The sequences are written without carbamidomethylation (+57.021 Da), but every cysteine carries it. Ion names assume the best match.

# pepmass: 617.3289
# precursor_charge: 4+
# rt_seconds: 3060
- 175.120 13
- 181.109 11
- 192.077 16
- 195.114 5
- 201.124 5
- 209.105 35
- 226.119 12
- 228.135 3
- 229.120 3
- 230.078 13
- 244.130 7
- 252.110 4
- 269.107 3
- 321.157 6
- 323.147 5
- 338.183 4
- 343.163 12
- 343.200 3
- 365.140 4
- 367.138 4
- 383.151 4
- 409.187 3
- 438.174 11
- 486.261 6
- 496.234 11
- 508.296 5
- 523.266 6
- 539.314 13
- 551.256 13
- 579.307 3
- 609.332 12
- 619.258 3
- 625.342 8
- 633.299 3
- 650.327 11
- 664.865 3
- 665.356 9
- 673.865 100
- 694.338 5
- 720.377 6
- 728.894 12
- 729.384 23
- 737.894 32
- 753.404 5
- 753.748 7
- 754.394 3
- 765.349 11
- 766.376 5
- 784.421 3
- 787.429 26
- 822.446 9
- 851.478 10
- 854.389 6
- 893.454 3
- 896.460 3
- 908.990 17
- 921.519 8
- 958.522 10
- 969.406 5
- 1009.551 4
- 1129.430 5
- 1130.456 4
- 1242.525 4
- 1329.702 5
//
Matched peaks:
y_12^2+: 673.865
b_2: 209.105
y_13^2+: 737.894
y_14^2+: 787.429
y_13-NH3^2+: 729.384
y_16^2+: 908.990
b_5: 551.256
y_9^2+: 539.314
y_1: 175.120
internal-ND: 230.078
y_5: 609.332
internal-QP: 226.119
internal-NDL: 343.163
y_13-H2O^2+: 728.894
b_4: 438.174
b_6: 650.327
b_7: 765.349
a_2: 181.109
y_15^2+: 851.478
y_17^2+: 958.522
y_7: 822.446
y_12-NH3^2+: 665.356
y_8: 921.519
y_11^2+: 625.342
internal-DK: 244.130
y_2-NH3: 321.157
a_5: 523.266
y_12-NH3: 1329.702
y_4: 508.296
b_3: 323.147
internal-VT: 201.124
y_20^3+: 753.404
internal-HN: 252.110
internal-HND: 367.138
y_2: 338.183
internal-VQ: 228.135
b_8: 893.454
b_6-NH3: 633.299
internal-VDK: 343.200
internal-DL: 229.120
y_12-H2O^2+: 664.865
Top hit: AHNDLVDKVQPGDRVNVTGIYR
Posterior probability: 99%
Also possible: none found
Monoisotopic mass: 2465.2775 Da | Mass error: +3.6 ppm | Matched intensity: 81% | Bond coverage: 17 of 21 | Observed mass: 2465.286 Da | Order taken from the database: A1-H2, G12-D13, N16-V17, G19-I20

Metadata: Derived from Homo sapiens. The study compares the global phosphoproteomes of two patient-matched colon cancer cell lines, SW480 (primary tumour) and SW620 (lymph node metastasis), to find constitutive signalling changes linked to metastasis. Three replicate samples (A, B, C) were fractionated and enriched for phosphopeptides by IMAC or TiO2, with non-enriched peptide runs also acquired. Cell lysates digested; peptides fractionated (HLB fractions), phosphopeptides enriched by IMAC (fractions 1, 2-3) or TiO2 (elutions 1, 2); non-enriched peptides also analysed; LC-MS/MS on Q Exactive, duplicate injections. The sample: material: cultured colon cancer cells; method: Q Exactive LC-MS/MS. Peptide fragmentation: HCD.